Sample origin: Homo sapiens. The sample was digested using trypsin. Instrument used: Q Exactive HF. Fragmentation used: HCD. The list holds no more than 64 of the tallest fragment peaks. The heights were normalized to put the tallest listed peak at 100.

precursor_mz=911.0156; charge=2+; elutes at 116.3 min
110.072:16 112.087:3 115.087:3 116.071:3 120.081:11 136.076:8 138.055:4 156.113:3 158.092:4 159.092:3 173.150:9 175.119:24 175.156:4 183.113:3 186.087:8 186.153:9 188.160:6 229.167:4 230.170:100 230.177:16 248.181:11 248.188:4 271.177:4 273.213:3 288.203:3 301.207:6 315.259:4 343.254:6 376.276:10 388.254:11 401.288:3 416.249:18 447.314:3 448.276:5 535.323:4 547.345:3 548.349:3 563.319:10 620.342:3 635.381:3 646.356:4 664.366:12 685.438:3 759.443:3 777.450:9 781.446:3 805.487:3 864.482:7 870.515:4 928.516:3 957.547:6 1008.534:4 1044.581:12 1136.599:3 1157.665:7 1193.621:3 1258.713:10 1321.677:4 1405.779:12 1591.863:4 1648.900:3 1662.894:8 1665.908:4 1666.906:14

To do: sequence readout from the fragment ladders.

For precursor m/z 911.0156 and charge 2+: neutral mass 1820.017 Da.

y fragments, read from the C-terminus, starting with one water and one proton (19.018):
y1 175.119: +156.101 = R
y2 288.203: +113.084 = L/I
y3 401.288: +113.085 = L/I
y(n) 685.438: +284.150 = possibly Q + R (order not shown)
y(n) 870.515: +185.077 = possibly A + N, or G + Q (order not shown)
y(n) 957.547: +87.032 = S
y(n) 1044.581: +87.034 = S
y(n) 1157.665: +113.084 = L/I
y(n) 1258.713: +101.048 = T
y(n) 1405.779: +147.066 = F
Mass difference, last y ion to MH+: 415.24 = W with the terminal +229.16

Here is the b series, read from the N-terminus and starting from a proton (1.007):
b1 416.249: +415.242 = W with the terminal +229.16
b2 563.319: +147.070 = F
b3 664.366: +101.047 = T
b4 777.450: +113.084 = L/I
b5 864.482: +87.032 = S
b7 1008.534: +144.052 = possibly G + S (order not shown)
b8 1136.599: +128.065 = Q
b9 1193.621: +57.022 = G
b10 1321.677: +128.056 = Q

The complement of y 870.515 lies 57.02 from b 1008.534: G
The complement of y 401.288 lies 99.07 from b 1321.677: V

The peptide in the match is [TMT6plex]-WFTLSSGQGQVLLR, at 1820.015 Da by calculation. The mass differences alone cannot distinguish L from I.

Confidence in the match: near certain, 99%
Peak labels: 175.119 is y1, 288.203 is y2, 401.288 is y3, 685.438 is y6, 870.515 is y8, 957.547 is y9, 1044.581 is y10, 1157.665 is y11, 1258.713 is y12, 1405.779 is y13, 416.249 is b1, 563.319 is b2, 664.366 is b3, 777.450 is b4, 864.482 is b5, 1008.534 is b7, 1136.599 is b8, 1193.621 is b9, 1321.677 is b10, 158.092 is y1-NH3, 271.177 is y2-NH3, 646.356 is b3-H2O, 759.443 is b4-H2O, 388.254 is a1, 535.323 is a2, 112.087 is immonium R-NH3, 120.081 is immonium F, 159.092 is immonium W, 230.170 is intact tag